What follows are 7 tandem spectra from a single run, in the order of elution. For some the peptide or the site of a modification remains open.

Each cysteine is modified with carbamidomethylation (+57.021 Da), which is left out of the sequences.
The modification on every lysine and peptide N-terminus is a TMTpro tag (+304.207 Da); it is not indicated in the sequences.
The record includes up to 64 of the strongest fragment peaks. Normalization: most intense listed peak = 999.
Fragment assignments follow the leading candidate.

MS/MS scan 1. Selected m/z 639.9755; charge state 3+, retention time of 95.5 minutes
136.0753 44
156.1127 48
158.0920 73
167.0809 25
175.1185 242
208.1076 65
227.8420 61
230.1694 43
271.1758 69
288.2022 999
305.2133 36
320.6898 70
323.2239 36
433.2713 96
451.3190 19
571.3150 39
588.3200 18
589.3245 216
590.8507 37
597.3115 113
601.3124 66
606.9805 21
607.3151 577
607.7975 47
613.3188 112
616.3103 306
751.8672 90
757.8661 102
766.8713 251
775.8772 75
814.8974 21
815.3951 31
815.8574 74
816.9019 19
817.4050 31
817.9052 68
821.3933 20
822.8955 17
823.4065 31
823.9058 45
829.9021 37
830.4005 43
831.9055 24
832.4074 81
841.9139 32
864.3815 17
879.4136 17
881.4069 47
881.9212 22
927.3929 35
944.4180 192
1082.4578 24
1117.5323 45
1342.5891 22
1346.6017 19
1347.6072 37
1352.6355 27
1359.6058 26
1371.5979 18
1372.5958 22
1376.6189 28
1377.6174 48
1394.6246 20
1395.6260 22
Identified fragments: 136.0753 Imm-Y | 158.0920 y1-NH3+ | 175.1185 y1+ | 271.1758 y2-NH3+ | 288.2022 y2+ | 305.2133 cleaved tag | 433.2713 b1+ | 589.3245 b3-H3PO4+ | 607.3151 precursor-H3PO4+++ | 607.7975 y10-NH3++ | 616.3103 y10++ | 766.8713 b11-H3PO4++ | 815.8574 b11++ | 823.4065 b12-H3PO4++ | 823.9058 b12-H3PO4++ M+1 | 864.3815 b5-NH3+ | 881.4069 b5+ | 1117.5323 y9-NH3+
Candidates, best first: {"QSS[Phospho]PPRNNYSDLR": "75%", "QS[Phospho]SPPRNNYSDLR": "15%"}
The doubt is over which residue is modified.

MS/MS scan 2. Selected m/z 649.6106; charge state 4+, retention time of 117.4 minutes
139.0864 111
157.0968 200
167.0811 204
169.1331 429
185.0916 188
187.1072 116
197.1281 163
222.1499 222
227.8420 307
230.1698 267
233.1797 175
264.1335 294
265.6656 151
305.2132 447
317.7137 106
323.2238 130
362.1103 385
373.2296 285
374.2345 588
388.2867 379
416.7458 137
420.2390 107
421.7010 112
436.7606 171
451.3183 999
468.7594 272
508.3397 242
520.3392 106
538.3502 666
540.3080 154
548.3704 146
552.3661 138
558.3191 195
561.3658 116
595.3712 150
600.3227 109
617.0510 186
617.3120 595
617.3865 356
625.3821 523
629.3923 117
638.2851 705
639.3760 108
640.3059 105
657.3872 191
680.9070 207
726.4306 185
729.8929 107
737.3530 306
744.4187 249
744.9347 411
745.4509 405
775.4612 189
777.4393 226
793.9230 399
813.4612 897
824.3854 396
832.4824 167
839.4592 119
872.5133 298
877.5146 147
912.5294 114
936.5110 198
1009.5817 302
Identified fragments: 157.0968 internal PS-CO | 167.0811 internal PS-H2O | 169.1331 internal PV-CO | 185.0916 internal PS | 187.1072 internal SV | 197.1281 internal PV | 305.2132 cleaved tag | 451.3183 y1+ | 520.3392 y2-H2O+ | 538.3502 y2+ | 558.3191 b3-H3PO4+ | 561.3658 internal KQ | 625.3821 y3+ | 638.2851 b3-H2O+ | 657.3872 b4-H3PO4+ | 680.9070 b8-H3PO4++ | 726.4306 y4+ | 729.8929 b8++ | 737.3530 b4-H2O+ | 744.4187 b5-H3PO4+ | 744.9347 b9-H3PO4++ | 745.4509 internal PSKQ | 793.9230 b9++ | 813.4612 y5+ | 824.3854 b5-H2O+ | 877.5146 y11++ | 912.5294 y6+ | 1009.5817 y7+
Candidates, best first: {"S[Phospho]PSVSPSKQPVSTSSK": "99%"}

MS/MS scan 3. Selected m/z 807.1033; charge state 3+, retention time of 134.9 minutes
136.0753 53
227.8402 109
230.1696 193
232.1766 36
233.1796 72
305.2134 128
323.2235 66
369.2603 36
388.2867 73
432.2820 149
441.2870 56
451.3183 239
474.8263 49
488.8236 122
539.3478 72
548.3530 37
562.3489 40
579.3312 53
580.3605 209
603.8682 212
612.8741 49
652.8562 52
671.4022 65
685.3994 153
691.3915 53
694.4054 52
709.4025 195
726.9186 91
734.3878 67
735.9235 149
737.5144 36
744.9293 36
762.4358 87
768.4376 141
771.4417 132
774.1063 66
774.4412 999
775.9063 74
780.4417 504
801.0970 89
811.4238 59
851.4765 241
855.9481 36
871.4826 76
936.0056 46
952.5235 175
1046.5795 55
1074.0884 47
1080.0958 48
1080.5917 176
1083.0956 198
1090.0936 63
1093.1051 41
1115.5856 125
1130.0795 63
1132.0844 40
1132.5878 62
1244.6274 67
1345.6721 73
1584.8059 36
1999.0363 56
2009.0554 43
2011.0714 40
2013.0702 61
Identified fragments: 136.0753 Imm-Y | 305.2134 cleaved tag | 369.2603 b1++ | 432.2820 b3-H3PO4++ | 451.3183 y1+ | 488.8236 b4-H3PO4++ | 539.3478 b5-H3PO4++ | 562.3489 y2-H2O+ | 579.3312 b5-H2O++ | 580.3605 y2+ | 603.8682 b6-H3PO4++ | 652.8562 b6++ | 685.3994 b7-H3PO4++ | 691.3915 y3-H2O+ | 709.4025 y3+ | 734.3878 b7++ | 735.9235 b8-H3PO4++ | 737.5144 b1+ | 762.4358 y4-H2O+ | 771.4417 b9-H3PO4++ | 774.4412 precursor-H3PO4+++ | 775.9063 b8-H2O++ | 780.4417 y4+ | 801.0970 precursor-H2O+++ | 811.4238 b9-H2O++ | 851.4765 y5+ | 855.9481 b10++ | 871.4826 b11-H3PO4++ | 936.0056 b12-H3PO4++ | 952.5235 y6+ | 1115.5856 y7+ | 1244.6274 y8+ | 1345.6721 y9+ | 1584.8059 y12-H3PO4+
Candidates, best first: {"KGS[Phospho]ITEYTAAEEK": "99%"}

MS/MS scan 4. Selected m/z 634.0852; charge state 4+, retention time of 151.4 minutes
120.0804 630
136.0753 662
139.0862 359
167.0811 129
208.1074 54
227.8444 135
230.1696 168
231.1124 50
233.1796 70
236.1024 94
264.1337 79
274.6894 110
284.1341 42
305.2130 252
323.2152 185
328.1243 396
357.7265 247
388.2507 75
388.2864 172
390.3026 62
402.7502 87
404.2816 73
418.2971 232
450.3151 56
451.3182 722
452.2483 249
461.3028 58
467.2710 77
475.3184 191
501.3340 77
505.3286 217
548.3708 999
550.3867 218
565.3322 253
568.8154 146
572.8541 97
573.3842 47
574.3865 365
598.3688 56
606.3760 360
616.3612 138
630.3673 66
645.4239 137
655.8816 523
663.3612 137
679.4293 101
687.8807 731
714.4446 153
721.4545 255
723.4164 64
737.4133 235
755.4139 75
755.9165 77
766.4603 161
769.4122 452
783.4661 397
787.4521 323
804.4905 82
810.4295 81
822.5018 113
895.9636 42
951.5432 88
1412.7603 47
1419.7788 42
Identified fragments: 120.0804 Imm-F | 136.0753 Imm-Y | 274.6894 y2++ | 305.2130 cleaved tag | 323.2152 y3++ | 357.7265 y4-H3PO4++ | 451.3182 y1+ | 452.2483 b1+ | 501.3340 b2-CH4SO+ | 548.3708 y2+ | 565.3322 b2+ | 572.8541 b4++ | 630.3673 b5++ | 645.4239 y3+ | 663.3612 internal KDD | 687.8807 b6++ | 714.4446 y4-H3PO4+ | 769.4122 b7++ | 810.4295 internal FKDD | 895.9636 b10-H3PO4++
Candidates, best first: {"M[Oxidation]LFKDDYPSS[Phospho]PPK": "98%"}
Likely co-fragmented peptide: VAVFTENASEVK, charge 3, m/z 634.70; its peaks: 475.3184 b2+ | 550.3867 y2+ | 574.3865 b3+ | 679.4293 y3+ | 721.4545 b4+ | 766.4603 y4+ | 822.5018 b5+ | 951.5432 b6+

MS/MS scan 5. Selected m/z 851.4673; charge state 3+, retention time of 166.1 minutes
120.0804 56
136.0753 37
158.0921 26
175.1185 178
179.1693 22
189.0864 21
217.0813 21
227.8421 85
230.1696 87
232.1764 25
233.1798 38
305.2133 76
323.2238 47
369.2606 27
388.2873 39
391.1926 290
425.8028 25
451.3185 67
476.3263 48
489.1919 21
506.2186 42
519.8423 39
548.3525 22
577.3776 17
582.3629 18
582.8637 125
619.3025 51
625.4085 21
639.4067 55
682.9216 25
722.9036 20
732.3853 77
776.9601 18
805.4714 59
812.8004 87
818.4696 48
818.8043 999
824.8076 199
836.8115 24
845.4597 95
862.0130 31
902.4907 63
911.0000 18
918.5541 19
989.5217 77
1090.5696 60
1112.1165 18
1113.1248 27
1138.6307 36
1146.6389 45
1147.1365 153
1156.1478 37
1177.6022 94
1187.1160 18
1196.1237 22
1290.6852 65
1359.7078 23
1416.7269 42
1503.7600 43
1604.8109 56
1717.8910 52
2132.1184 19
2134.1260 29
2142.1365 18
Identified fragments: 158.0921 y1-NH3+ | 175.1185 y1+ | 189.0864 internal TS | 217.0813 internal SE | 305.2133 cleaved tag | 369.2606 b1++ | 391.1926 y3+ | 425.8028 b2++ | 476.3263 b3++ | 489.1919 y4-NH3+ | 506.2186 y4+ | 519.8423 b4++ | 548.3525 b5++ | 582.8637 b6-H3PO4++ | 619.3025 y5+ | 639.4067 b7-H3PO4++ | 682.9216 b8-H3PO4++ | 722.9036 b8-H2O++ | 732.3853 y6+ | 776.9601 b10-H3PO4++ | 805.4714 b11-H3PO4++ | 818.8043 precursor-H3PO4+++ | 862.0130 b12-H3PO4++ | 902.4907 y8+ | 911.0000 b12++ | 918.5541 b13-H3PO4++ | 989.5217 y9+ | 1090.5696 y10+ | 1177.6022 y11+ | 1290.6852 y12+ | 1359.7078 y13-H3PO4+ | 1416.7269 y14-H3PO4+ | 1503.7600 y15-H3PO4+ | 1604.8109 y16-H3PO4+ | 1717.8910 y17-H3PO4+
Candidates, best first: {"KLTSGS[Phospho]LSTSGILLDSER": "99%"}

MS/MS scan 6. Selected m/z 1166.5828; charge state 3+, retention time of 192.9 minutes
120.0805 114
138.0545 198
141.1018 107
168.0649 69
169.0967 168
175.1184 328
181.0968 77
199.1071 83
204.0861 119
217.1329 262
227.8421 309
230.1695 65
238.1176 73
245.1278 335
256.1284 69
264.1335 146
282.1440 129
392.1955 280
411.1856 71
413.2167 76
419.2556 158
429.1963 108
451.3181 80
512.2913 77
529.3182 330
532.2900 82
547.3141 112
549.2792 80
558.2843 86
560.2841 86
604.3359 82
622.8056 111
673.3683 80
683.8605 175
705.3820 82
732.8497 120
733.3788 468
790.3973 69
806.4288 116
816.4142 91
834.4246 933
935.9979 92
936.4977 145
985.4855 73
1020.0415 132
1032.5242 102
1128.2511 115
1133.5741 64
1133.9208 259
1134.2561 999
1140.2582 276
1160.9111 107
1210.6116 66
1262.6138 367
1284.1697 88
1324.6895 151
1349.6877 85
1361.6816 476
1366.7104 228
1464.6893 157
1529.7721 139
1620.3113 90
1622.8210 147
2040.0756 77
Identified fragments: 120.0805 Imm-F | 141.1018 internal PA-CO | 169.0967 internal PA | 175.1184 y1+ | 181.0968 internal TP-H2O | 199.1071 internal TP | 217.1329 internal PF-CO | 238.1176 internal PAS-H2O | 245.1278 internal PF | 256.1284 internal PAS | 392.1955 internal PFF | 413.2167 internal PAPF | 419.2556 b1+ | 429.1963 internal ETPT | 512.2913 y4-NH3+ | 529.3182 y4+ | 547.3141 b2+ | 560.2841 internal PAPFF | 604.3359 b3+ | 673.3683 internal PAPFFL | 683.8605 y13-H3PO4++ | 705.3820 a4+ | 732.8497 y13++ | 733.3788 b4+ | 806.4288 a5+ | 816.4142 b5-H2O+ | 834.4246 b5+ | 935.9979 y17-H3PO4++ | 936.4977 y17-H3PO4++ M+1 | 1020.0415 y19-H3PO4++ | 1032.5242 b7+ | 1133.5741 b8+ | 1133.9208 precursor-H3PO4+++ | 1134.2561 precursor-H3PO4+++ M+1 | 1160.9111 precursor-NH3+++ | 1262.6138 b9+ | 1361.6816 b10+ | 1366.7104 y13-H3PO4+ | 1464.6893 y13+ | 1529.7721 b12+
Candidates, best first: {"NQGETPTTEVPAPFFLPASLSANNT[Phospho]PTRR": "55%", "NQGETPTTEVPAPFFLPASLS[Phospho]ANNTPTRR": "20%", "NQGETPTTEVPAPFFLPAS[Phospho]LSANNTPTRR": "15%"}
The doubt is over which residue is modified.

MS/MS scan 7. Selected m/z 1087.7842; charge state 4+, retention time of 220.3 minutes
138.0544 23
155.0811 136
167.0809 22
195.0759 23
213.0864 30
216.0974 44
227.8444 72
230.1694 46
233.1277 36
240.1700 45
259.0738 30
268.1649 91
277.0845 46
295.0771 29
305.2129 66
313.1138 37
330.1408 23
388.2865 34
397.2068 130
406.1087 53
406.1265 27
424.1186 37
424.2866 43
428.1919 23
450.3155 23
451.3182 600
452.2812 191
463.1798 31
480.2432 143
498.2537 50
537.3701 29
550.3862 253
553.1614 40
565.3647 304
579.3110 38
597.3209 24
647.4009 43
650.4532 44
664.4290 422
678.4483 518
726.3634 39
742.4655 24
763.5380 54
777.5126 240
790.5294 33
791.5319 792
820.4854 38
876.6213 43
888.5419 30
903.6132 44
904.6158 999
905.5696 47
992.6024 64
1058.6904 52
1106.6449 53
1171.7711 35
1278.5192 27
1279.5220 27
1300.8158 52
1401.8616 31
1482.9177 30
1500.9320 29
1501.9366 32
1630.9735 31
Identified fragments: 155.0811 internal PG | 216.0974 internal SQ | 259.0738 internal EM[Oxidation]-H2O | 268.1649 internal LPG | 277.0845 internal EM[Oxidation] | 295.0771 internal M[Oxidation]M[Oxidation] | 305.2129 cleaved tag | 330.1408 internal NSQ | 397.2068 internal PGLE | 406.1087 internal EM[Oxidation]M[Oxidation]-H2O | 406.1265 internal M[Oxidation]EE | 424.1186 internal EM[Oxidation]M[Oxidation] | 424.2866 a1+ | 451.3182 y1+ | 452.2812 b1+ | 463.1798 internal PYSD | 498.2537 internal PGLET | 537.3701 a2+ | 550.3862 y2+ | 553.1614 internal EM[Oxidation]M[Oxidation]E | 565.3647 b2+ | 597.3209 internal PGLETV | 647.4009 y3-NH3+ | 650.4532 a3+ | 664.4290 y3+ | 678.4483 b3+ | 763.5380 a4+ | 777.5126 y4+ | 791.5319 b4+ | 876.6213 a5+ | 888.5419 y5-NH3+ | 904.6158 b5+ | 905.5696 y5+ | 992.6024 y6+ | 1058.6904 b7+ | 1106.6449 y7+ | 1171.7711 b8+ | 1300.8158 b9+ | 1401.8616 b10+ | 1482.9177 b11-H2O+ | 1500.9320 b11+ | 1501.9366 b11+ M+1
Candidates, best first: {"FLLLLPGLETVEM[Oxidation]M[Oxidation]EES[Phospho]SGPYSDGTENSQLNVK": "30%", "FLLLLPGLETVEM[Oxidation]M[Oxidation]EESS[Phospho]GPYSDGTENSQLNVK": "30%", "FLLLLPGLETVEM[Oxidation]M[Oxidation]EESSGPYS[Phospho]DGTENSQLNVK": "25%", "FLLLLPGLETVEM[Oxidation]M[Oxidation]EESSGPYSDGT[Phospho]ENSQLNVK": "15%"}
The doubt is over which residue is modified.

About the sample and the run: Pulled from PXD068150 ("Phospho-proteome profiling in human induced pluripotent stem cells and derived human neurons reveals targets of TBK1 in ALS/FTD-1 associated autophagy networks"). Species: Homo sapiens. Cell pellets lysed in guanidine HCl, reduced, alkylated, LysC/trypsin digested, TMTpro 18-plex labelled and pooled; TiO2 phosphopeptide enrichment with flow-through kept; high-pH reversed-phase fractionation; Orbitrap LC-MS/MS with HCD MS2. Experimental condition: method: TMTpro 18-plex, Orbitrap HCD MS2. Proteins were digested with trypsin. Fragmentation technique: HCD.